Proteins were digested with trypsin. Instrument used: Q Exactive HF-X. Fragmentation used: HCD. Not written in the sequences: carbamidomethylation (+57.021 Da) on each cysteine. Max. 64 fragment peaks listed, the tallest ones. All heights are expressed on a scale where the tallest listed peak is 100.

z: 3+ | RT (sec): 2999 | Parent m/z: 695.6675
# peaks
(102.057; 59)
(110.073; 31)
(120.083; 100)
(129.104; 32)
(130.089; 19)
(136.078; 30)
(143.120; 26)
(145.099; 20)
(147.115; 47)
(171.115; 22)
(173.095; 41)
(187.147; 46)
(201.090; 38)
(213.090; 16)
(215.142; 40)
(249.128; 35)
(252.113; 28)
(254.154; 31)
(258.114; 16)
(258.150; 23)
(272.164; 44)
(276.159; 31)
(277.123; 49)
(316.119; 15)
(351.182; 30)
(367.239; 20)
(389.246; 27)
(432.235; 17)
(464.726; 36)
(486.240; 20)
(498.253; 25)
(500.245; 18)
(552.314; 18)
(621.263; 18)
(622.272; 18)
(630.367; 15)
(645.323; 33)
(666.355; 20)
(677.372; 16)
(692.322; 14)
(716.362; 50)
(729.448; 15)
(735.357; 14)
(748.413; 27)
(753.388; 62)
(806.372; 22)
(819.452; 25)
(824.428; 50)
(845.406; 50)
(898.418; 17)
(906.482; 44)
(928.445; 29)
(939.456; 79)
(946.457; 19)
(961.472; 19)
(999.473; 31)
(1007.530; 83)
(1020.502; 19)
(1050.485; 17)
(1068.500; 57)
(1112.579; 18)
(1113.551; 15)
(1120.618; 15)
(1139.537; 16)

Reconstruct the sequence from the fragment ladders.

Precursor m/z 695.6675, charge 3+, neutral mass 2083.981 Da.

We read the y series from the C-terminus, starting from water plus a proton (19.018):
y1 147.115: +128.097 = K
y2 276.159: +129.044 = E
y3 389.246: +113.087 = L/I
y4 552.314: +163.068 = Y
y5 666.355: +114.041 = N
y6 753.388: +87.033 = S
y7 824.428: +71.040 = A
y8 939.456: +115.028 = D
y9 1068.500: +129.044 = E
y10 1139.537: +71.037 = A
From the last y ion up to MH+: 945.45 = a stretch of undetermined residues

b series, reading in from the N-terminus, initial value a proton (1.007):
b 252.113: +251.106 = possibly H + N (order not shown)
b 351.182: +99.069 = V
b 498.253: +147.071 = F
b 645.323: +147.070 = F
b 716.362: +71.039 = A
b 845.406: +129.044 = E
b 946.457: +101.051 = T

Partial sequence: [251.106 Da]VFFAETAEDASNYLEK. Any L could be I.

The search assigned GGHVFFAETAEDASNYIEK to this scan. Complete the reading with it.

251.106 Da is GGH, whose residues add up to 251.102.
Calculated mass 2083.949 Da; observed 2083.981 Da.

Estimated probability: 0.99
Annotation:
ion	m/z
imm. E	102.057
imm. H	110.073
imm. F	120.083
y1-H2O	129.104
y1-NH3	130.089
imm. Y	136.078
internal TA-CO	145.099
y1	147.115
internal TA	173.095
internal AE	201.090
b3	252.113
y2-H2O	258.150
y2	276.159
internal AED	316.119
b4	351.182
y3	389.246
b9-H2O++	464.726
b5	498.253
b10-H2O++	500.245
y4	552.314
b6	645.323
y5	666.355
b7	716.362
y6	753.388
y7	824.428
b8	845.406
b9-H2O	928.445
y8	939.456
b9	946.457
b10-H2O	999.473
y9-H2O	1050.485
y9	1068.500
y10	1139.537